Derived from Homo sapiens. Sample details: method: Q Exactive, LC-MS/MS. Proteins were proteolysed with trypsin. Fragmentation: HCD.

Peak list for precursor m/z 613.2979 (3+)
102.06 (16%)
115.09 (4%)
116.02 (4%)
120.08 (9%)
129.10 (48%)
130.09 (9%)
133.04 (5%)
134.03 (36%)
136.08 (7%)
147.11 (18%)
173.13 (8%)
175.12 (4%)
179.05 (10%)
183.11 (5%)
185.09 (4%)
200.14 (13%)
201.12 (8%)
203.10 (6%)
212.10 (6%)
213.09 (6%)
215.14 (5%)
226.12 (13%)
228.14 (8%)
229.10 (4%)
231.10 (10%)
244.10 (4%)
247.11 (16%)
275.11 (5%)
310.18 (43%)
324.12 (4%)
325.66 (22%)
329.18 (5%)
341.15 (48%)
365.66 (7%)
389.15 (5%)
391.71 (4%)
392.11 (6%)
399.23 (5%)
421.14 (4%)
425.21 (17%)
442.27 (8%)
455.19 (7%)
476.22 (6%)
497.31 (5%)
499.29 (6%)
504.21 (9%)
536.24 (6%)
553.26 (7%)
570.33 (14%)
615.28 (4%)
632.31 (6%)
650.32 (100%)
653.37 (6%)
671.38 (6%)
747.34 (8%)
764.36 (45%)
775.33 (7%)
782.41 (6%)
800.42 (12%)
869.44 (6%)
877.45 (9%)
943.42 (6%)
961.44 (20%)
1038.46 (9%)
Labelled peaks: 102.06 is imm(E), 129.10 is y1-H2O, 130.09 is y1-NH3, 133.04 is imm(C(cam)), 136.08 is imm(Y), 147.11 is y1, 183.11 is b2-NH3, 185.09 is internal-N[Deamidated]P-CO, 200.14 is b2, 203.10 is internal-TE-CO, 213.09 is internal-N[Deamidated]P, 226.12 is internal-PQ, 231.10 is internal-TE, 244.10 is internal-QD, 310.18 is y2, 325.66 is y5 2+, 329.18 is b3, 341.15 is internal-N[Deamidated]PQ, 389.15 is internal-C[Carbamidomethyl]IN[Deamidated], 391.71 is b8-H2O 2+, 425.21 is y3, 442.27 is b4, 499.29 is b5, 504.21 is internal-TEC[Carbamidomethyl]I, 536.24 is y4-NH3, 553.26 is y4, 570.33 is b6, 632.31 is y5-H2O, 650.32 is y5, 653.37 is b7-H2O, 671.38 is b7, 747.34 is y6-H2O, 782.41 is b8-H2O, 800.42 is b8, 943.42 is b9-NH3, 1038.46 is y8
Likeliest peptide: AKELGATEC[Carbamidomethyl]IN[Deamidated]PQDYK
Confidence: moderate, 65%
Next best: AKELGATEC[Carbamidomethyl]INPQDYK selected as M+1 (very low, 35%)
Neutral mass: 1836.872 Da